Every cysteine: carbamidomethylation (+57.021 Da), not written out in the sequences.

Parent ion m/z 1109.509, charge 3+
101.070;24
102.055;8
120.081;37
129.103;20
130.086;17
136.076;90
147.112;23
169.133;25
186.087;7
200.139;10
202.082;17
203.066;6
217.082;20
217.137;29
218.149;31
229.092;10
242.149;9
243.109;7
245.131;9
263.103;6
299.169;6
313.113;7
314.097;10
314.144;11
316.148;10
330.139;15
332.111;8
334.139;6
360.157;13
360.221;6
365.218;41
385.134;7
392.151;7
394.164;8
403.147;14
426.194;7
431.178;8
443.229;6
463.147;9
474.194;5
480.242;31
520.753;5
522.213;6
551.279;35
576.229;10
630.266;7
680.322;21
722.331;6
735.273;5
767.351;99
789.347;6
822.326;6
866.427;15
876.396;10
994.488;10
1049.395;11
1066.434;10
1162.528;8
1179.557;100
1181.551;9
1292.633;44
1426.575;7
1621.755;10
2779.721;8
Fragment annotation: 101.070 = immonium Q; 102.055 = immonium E; 120.081 = immonium F; 129.103 = y1-H2O; 130.086 = y1-NH3; 136.076 = immonium Y; 147.112 = y1; 186.087 = internal GQ; 200.139 = y2-H2O; 202.082 = internal SN; 203.066 = internal DS; 217.082 = internal SE; 217.137 = a2; 218.149 = y2; 229.092 = internal NN; 242.149 = internal QL; 243.109 = internal NQ; 245.131 = b2; 263.103 = internal DF; 299.169 = internal QLG; 314.144 = internal GQQ; 316.148 = internal SEV; 330.139 = internal SNQ; 334.139 = internal ADF; 360.157 = b3; 365.218 = y3; 392.151 = internal NNY; 431.178 = internal DSEV; 463.147 = internal MDSE; 480.242 = y4; 551.279 = y5; 576.229 = b5; 680.322 = y6; 767.351 = y7; 789.347 = b7; 866.427 = y8; 994.488 = y9; 1066.434 = b9; 1162.528 = y11-NH3; 1179.557 = y11; 1292.633 = y12; 1426.575 = b12-NH3; 1621.755 = y15
Assignment: IMDSEVNNYFTEYVSNQLGQQVSEADFAK - 0.99
Elemental formula: C145H216N36O52S | Monoisotopic mass: 3325.5085 Da | Intensity explained: 84% | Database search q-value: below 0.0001 | Protein: PpiC domain-containing protein (HMPREF9195_00652, A0AA87NS34) | Protein positions: 88-116 | Order taken from the database: I1-M2, S4-E5, V6-N7, N8-Y9, F10-V14, S15-Q17, G19-Q20

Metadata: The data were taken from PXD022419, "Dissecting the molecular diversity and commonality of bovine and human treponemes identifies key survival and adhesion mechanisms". The protease used was trypsin. The spectra were recorded on Q Exactive.